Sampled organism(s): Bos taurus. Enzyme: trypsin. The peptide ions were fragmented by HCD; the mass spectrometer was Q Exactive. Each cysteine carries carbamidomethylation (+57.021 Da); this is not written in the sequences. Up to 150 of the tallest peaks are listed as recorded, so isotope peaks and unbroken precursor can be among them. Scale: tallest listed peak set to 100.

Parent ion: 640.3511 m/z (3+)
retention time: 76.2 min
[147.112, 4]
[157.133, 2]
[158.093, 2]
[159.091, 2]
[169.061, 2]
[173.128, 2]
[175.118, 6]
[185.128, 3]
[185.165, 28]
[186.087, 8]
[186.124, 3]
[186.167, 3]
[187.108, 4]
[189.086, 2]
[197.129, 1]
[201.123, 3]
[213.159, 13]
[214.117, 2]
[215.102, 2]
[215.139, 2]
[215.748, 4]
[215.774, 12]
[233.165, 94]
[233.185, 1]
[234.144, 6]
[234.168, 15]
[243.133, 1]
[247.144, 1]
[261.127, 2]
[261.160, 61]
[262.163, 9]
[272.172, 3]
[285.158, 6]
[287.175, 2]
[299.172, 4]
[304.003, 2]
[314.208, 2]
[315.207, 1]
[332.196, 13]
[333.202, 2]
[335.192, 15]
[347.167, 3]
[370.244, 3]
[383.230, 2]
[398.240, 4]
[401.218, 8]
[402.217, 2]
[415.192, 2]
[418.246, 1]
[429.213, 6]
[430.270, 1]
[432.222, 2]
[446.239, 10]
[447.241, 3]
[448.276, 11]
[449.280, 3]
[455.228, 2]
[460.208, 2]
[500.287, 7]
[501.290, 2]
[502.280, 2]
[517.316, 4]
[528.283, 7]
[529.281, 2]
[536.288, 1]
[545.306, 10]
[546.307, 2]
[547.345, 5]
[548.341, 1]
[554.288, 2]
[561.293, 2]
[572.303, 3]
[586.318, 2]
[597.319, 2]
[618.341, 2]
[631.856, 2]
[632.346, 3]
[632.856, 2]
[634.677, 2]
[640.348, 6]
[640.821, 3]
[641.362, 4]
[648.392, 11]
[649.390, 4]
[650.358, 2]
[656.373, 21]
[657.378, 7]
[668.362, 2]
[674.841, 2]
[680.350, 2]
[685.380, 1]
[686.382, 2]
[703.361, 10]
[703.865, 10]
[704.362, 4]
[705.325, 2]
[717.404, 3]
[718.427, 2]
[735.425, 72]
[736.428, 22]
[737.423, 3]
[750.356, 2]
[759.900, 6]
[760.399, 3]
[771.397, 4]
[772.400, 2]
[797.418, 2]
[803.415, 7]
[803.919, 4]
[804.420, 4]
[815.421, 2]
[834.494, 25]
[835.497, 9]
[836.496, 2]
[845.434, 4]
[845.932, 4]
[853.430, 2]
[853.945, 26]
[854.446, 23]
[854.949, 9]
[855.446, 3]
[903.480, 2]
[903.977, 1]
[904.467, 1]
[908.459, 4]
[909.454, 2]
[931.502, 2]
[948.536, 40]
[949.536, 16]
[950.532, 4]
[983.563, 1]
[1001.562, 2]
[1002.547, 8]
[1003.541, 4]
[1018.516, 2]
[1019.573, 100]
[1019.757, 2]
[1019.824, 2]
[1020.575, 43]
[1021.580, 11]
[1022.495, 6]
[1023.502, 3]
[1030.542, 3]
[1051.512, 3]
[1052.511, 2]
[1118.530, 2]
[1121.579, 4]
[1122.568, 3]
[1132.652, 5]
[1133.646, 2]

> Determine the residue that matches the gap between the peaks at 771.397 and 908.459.
It works out to 137.062, which fits histidine (H) (residue mass 137.059).

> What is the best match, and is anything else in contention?
LVTSIGNIVNHDPIVGDR [very high]

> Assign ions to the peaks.
y1-NH3 = 158.093 | y1 = 175.118 | a2 = 185.165 | a2 M+1 = 186.167 | b2 = 213.159 | internal-IGN = 285.158 | b3 = 314.208 | y3 = 347.167 | b4-H2O = 383.230 | internal-IGNI = 398.240 | y4-NH3 = 429.213 | y4 = 446.239 | y4 M+1 = 447.241 | y10 2+ = 561.293 | b12 2+ = 632.346 | parent-NH3 3+ = 634.677 | parent 3+ = 640.348 | y6 = 656.373 | y6 M+1 = 657.378 | b7-NH3 = 668.362 | y12 2+ = 674.841 | b7 = 685.380 | y13 2+ = 703.361 | y13 2+ M+1 = 703.865 | y13 2+ M+2 = 704.362 | y14 2+ = 759.900 | y14 2+ M+1 = 760.399 | y7 = 771.397 | y7 M+1 = 772.400 | y15 2+ = 803.415 | y15 2+ M+1 = 803.919 | y15 2+ M+2 = 804.420 | y16-NH3 2+ = 845.434 | y16-NH3 2+ M+1 = 845.932 | y16 2+ = 853.945 | y16 2+ M+1 = 854.446 | y16 2+ M+2 = 854.949 | y16 2+ M+3 = 855.446 | y17 2+ = 903.480 | y17 2+ M+1 = 903.977 | y8 = 908.459 | y9 = 1022.495 | y9 M+1 = 1023.502 | y10 = 1121.579
Likely co-fragmented peptide: FLANVSTVLTSK [z=2] - y1 = 147.112 | y2 = 234.144 | b2 = 261.160 | b3 = 332.196 | y3 = 335.192 | y4 = 448.276 | b5 = 545.306 | y5 = 547.345 | y6 = 648.392 | y7 = 735.425 | y8 = 834.494 | y9 = 948.536 | y10 = 1019.573 | y11 = 1132.652